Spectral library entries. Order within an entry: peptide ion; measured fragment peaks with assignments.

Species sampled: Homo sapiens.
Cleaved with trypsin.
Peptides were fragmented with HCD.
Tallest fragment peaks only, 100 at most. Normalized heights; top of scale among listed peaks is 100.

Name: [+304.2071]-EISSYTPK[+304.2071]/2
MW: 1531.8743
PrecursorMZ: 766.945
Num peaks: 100
110.071 4
136.075 3 imm(Y)
140.385 1
171.112 2
175.119 2
178.167 2
179.170 2
188.027 1
196.321 1
200.428 1
214.023 1
227.753 6
230.171 11
232.177 5
233.180 11
237.201 1
244.165 3
281.126 1
300.183 2
305.215 15 tag ion
319.207 2
323.228 2
333.250 1
349.173 3
370.208 3
386.238 4
387.235 7
388.237 7
388.287 8
391.248 2
392.251 2
394.252 2
406.263 8 a1
434.258 45 b1
451.320 19 y1
462.217 3
496.729 2
506.778 2
519.345 6 a2
520.776 2
529.781 3
536.269 2
547.339 17 b2
548.373 100 y2
552.367 3
555.764 2
556.313 2
560.756 3
566.294 2
569.762 3
570.308 3
579.315 1
590.383 2
599.360 3
605.300 3
605.394 3
616.359 2 b3-18
619.302 2
631.408 2 y3-18
634.372 19 b3
649.420 20 y3
653.331 3
654.336 7
657.815 2
666.409 3
693.413 5 a4
702.059 2
703.392 8 b4-18
709.409 2
721.406 23 b4
739.372 2
812.487 6 y4
838.466 2
852.473 7
856.473 14 a5
866.460 11 b5-18
884.469 25 b5
899.513 4 y5
939.508 2
941.499 11
957.523 9 a6
965.556 2
967.505 9 b6-18
983.517 2
984.032 2
985.514 32 b6
986.532 19
1071.083 2
1088.023 1
1099.630 7 y7
1228.672 4
1300.708 3
1303.701 2
1354.730 4
1359.755 2
1370.752 6
1371.747 18
1372.746 26
1375.751 9
1377.765 10
How sure: 99%

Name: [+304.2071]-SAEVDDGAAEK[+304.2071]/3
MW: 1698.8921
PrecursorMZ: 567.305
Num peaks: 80
110.071 2
115.087 4 int AA-28
136.076 2
143.081 2 int AA
145.061 1 int DG-28
155.081 2
173.055 6 int DG
173.092 9 int AE-28
175.119 4
183.113 4
185.056 1
191.066 2
194.649 1
198.087 1
200.102 2 int GAA
201.087 7 int AE
203.066 2 int DD-28
211.108 1
215.102 10 int VD
226.164 1 y1(2+)
227.754 1
230.171 6
231.061 12 int DD
233.182 1
242.077 1
244.093 4 int DGA
270.072 3
281.680 7 y2-18(2+)
288.082 11 int DDG
295.103 2
296.667 3
305.215 6 tag ion
312.120 1
313.114 2
323.199 4
326.134 2
330.129 8 int VDD
346.202 8
359.119 2 int DDGA
374.237 1
387.150 1 int VDDG
388.289 3
392.247 7 b1
394.710 1
403.715 2
435.290 2 a2
445.274 2 b2-18
450.317 2
451.321 48 y1
452.223 1
461.230 1
463.285 21 b2
480.734 2
489.738 3
562.354 7 y2-18
564.332 6 a3
574.318 2 b3-18
579.361 1
580.363 36 y2
591.323 3
592.327 100 b3
615.380 1
633.392 2 y3-18
635.867 1
645.390 2
651.400 30 y3
663.401 3 a4
673.384 7 b4-18
691.395 26 b4
722.437 3 y4
779.458 2 y5
788.411 5 b5-18
806.422 12 b5
903.436 1 b6-18
921.449 7 b6
960.461 2 b7-18
978.469 14 b7
1003.500 1
1021.512 1 a8
1049.505 3 b8
How sure: 99%

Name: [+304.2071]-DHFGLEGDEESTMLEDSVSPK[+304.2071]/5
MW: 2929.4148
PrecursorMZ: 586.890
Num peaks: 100
110.071 8 imm(H)
112.087 3
115.087 3
120.081 19 imm(F)
125.071 3
136.075 11
153.066 4
157.097 12 int SP-28
159.113 4 int SV-28
171.076 5
175.118 5
181.061 3
185.092 4 int SP
187.107 4 int SV
199.071 4
203.066 5 int DS
205.100 4 int TM-28
215.139 6 int LE-28
217.136 7 int ML-28
227.066 7 int DE-18
227.755 3
230.171 4
233.096 3 int TM
241.082 4 int EE-18
243.133 12 int LE
245.077 6 int DE
245.131 4 int ML
259.092 3 int EE
265.156 3
274.139 3 int SVS
274.189 4
274.690 100 y2(2+)
279.154 9 b2(2+)
284.122 3
296.088 5
302.117 3
305.215 9 tag ion
314.098 9 int EDS-18
318.206 17 y3(2+)
332.108 4 int EDS
352.688 6 b3(2+)
358.160 9 int LED
381.199 34 b4(2+)
388.288 7
418.300 3
420.242 11 b1
423.744 14
427.182 4
437.741 16 b5(2+)
445.195 3 int LEDS
450.318 5
451.320 71 y1
488.263 4
502.262 26 b6(2+)
529.241 3
529.306 3 a2
530.772 12 b7(2+)
539.286 3 b2-18
547.370 6
547.588 11
548.372 95 y2
557.300 27 b2
572.863 8
579.281 4 b8-18(2+)
617.393 3 y3-18
635.405 33 y3
638.809 9
643.800 4 b9-18(2+)
652.306 5
652.806 52 b9(2+)
676.373 3 a3
703.330 6
704.369 12 b3
708.322 6 b10-18(2+)
717.328 52 b10(2+)
734.473 3 y4
742.834 3
743.333 3
751.337 4
751.838 36 b11-18(2+)
760.843 16 b11(2+)
761.391 6 b4
780.350 6
784.349 4
792.855 3
793.356 38
797.369 3
802.362 41 b12-18(2+)
811.367 14 b12(2+)
818.483 6
820.878 5
846.475 3 a5
858.879 4
867.882 6 b13-18(2+)
874.472 11 b5
876.890 3 b13(2+)
917.546 4
936.533 3 y6
1003.516 7 b6
1175.565 5 b8
How sure: 99%

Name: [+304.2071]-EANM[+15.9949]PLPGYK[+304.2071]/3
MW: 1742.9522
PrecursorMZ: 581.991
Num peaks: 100
110.071 8
116.071 2
120.081 2
136.039 1
136.076 21 imm(Y)
153.066 1
155.081 7 int PG
158.092 2 int AN-28
166.054 1
175.119 6
181.061 2
181.097 2
183.149 27 int PL-28
186.087 3 int AN
197.093 1
199.071 2
207.124 1
211.144 2 int PL
227.749 1
230.171 8
233.182 2
235.119 2
245.096 1 int M[+15.9949]P
253.151 2
287.663 2
289.161 2
301.665 2
305.215 10 tag ion
310.173 9
329.179 3
343.177 3
350.683 3
351.691 12
374.685 8
375.177 6
383.189 1
383.690 43
384.733 7 y4(2+)
388.290 4
404.284 2
406.262 2 a1
416.264 2
419.259 1
420.241 2
434.258 17 b1
442.762 4
451.321 24 y1
477.300 2 a2
487.284 3 b2-18
505.294 18 b2
522.318 2
533.333 3
539.294 2
545.303 3
547.305 2
548.375 2
549.285 13
561.297 4
564.332 2
591.343 5 a3
592.335 2
601.327 3 b3-18
602.314 4 b3-17
614.384 10 y2
617.842 1
618.339 4
619.337 100 b3
632.332 4
645.425 2
658.385 2
664.431 1
671.405 20 y3
674.378 7
677.423 2
702.374 17 b4-64
711.377 2
716.380 3
719.401 2
722.399 1
725.385 1
729.387 13
765.368 2
766.372 53 b4
767.455 2
768.457 73 y4
794.996 1
799.429 1 b5-64
806.432 2
830.459 2
835.449 3
836.451 4
863.454 2
884.518 2
887.480 3
899.458 1
912.508 1 b6-64
976.509 1 b6
1027.515 1
1046.561 2
1140.602 2
How sure: 99%